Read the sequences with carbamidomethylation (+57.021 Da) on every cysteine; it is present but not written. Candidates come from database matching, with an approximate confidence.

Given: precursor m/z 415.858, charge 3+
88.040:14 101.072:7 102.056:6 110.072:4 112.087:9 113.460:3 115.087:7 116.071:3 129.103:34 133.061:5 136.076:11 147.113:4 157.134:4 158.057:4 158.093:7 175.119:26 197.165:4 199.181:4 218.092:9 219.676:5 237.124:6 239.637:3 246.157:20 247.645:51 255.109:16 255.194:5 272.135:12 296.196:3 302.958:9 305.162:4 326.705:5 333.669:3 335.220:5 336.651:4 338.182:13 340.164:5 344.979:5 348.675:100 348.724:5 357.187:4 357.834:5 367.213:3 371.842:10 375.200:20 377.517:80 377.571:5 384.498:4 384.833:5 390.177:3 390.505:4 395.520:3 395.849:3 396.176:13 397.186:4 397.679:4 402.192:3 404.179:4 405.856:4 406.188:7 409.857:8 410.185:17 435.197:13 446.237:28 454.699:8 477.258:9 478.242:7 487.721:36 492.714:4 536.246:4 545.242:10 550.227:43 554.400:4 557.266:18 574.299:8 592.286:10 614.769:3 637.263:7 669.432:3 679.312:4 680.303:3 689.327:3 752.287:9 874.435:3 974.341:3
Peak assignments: 88.040 is a1 | 112.087 is immonium R-NH3 | 136.076 is immonium Y | 158.093 is y1-NH3 | 175.119 is y1 | 247.645 is y3++ | 255.109 is b2-NH3 | 272.135 is b2 | 305.162 is y4++ | 338.182 is y2 | 340.164 is y5-NH3++ | 348.675 is y5++ | 377.517 is y8+++ | 397.186 is y6-H2O++ | 397.679 is y6-NH3++ | 406.188 is y6++ | 409.857 is precursor-H2O+++ | 410.185 is precursor-NH3+++ | 435.197 is b3 | 454.699 is b7++ | 477.258 is y3-NH3 | 487.721 is y7++ | 550.227 is b4 | 557.266 is y8-NH3++ | 592.286 is y4-NH3 | 637.263 is b5 | 679.312 is y5-NH3 | 752.287 is b6
Candidate peptides: {"DRYDSDRYR": "99%"}
Elemental formula: C51H76N18O19; Theoretical neutral mass: 1244.5534 Da; Bond coverage: 8 of 8; Protein: Eukaryotic translation initiation factor 4B (EIF4B, P23588); Measured neutral mass: 1244.552 Da; Order not fixed by the main ion series: none

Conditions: The analysed material came from Homo sapiens. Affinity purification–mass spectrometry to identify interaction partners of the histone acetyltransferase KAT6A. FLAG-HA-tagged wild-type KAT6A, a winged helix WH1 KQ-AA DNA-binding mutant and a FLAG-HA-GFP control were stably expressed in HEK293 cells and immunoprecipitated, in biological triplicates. Sample conditions: strain: HEK293; material: cells; extract: FLAG immunoprecipitation. Enzyme: trypsin. Acquisition: HCD on Q Exactive HF.